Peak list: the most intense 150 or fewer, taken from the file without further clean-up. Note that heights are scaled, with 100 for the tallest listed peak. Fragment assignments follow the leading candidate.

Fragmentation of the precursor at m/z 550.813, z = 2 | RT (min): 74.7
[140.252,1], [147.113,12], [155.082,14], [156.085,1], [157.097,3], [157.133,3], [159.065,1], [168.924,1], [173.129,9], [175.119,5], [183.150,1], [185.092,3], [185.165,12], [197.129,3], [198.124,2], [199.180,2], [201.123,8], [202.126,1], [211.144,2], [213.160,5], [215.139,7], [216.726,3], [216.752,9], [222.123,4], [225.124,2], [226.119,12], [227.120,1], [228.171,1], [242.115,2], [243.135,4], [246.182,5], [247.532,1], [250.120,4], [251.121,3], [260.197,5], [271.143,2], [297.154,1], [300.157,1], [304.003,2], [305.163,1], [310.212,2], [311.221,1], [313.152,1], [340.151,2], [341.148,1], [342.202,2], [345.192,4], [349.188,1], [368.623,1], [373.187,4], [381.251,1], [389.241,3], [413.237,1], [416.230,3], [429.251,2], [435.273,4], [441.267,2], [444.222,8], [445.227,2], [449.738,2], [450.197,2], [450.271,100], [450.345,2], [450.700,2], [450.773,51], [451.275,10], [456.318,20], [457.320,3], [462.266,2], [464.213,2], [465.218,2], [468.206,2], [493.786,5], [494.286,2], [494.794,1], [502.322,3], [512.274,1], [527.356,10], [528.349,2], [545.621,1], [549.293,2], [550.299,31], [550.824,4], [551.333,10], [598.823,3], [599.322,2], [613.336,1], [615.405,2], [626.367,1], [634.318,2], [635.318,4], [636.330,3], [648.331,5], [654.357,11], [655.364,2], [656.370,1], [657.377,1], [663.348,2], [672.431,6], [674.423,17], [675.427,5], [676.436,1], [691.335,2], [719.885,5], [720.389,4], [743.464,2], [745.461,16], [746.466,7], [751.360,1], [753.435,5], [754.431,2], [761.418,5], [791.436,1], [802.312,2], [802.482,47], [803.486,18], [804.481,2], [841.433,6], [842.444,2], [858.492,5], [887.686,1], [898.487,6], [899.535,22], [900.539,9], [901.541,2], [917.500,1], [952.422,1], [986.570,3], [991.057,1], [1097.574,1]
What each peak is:
m/z 147.113: y1 +K
m/z 260.197: y2 +L
m/z 389.241: y3 +E
m/z 502.322: y4 +I
m/z 615.405: y5 +I
m/z 672.431: y6 +G
m/z 743.464: y7 +A
m/z 858.492: y8 +D
m/z 243.135: b2 +EL
m/z 841.433: b8
m/z 225.124: b2-H2O
m/z 340.151: b3-H2O
m/z 468.206: b5-H2O
m/z 215.139: a2
Top candidate: ELDAGIIELK
How sure: probable
Modifications: none
Formula: C49H85N11O17
Monoisotopic mass: 1099.6125 Da
Explained intensity: 8%
Backbone bonds with an ion: 8 of 9
Measured neutral mass: 1099.611 Da
Probably co-isolated: ISPGAFAPLVK (2+), giving b2 201.123, y2 246.182, y4 456.318, y5 527.356, y6 674.423, y7 745.461, y8 802.482, y9 899.535, y10 986.570

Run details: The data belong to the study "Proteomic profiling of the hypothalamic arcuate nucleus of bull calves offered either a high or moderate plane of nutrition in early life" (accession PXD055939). The sample was taken from Bos taurus. Conditions of this sample: material: hypothalamic arcuate nucleus. enzyme=trypsin. Peptides were fragmented with HCD and the spectra were recorded on Q Exactive HF.